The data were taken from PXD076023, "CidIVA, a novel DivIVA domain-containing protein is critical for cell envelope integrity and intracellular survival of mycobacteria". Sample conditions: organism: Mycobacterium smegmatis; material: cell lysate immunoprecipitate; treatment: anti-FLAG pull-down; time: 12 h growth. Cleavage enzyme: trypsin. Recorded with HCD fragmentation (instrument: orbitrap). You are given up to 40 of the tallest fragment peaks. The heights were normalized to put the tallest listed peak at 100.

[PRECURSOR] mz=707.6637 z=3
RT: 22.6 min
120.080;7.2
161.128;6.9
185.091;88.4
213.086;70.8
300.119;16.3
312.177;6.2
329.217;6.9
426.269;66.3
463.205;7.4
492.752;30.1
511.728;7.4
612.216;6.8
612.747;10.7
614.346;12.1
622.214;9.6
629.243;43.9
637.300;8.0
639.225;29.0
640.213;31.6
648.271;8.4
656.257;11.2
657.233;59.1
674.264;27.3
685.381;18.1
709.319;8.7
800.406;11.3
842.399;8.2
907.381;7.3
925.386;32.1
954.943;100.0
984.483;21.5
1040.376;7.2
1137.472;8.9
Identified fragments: none
Rank 1: unknown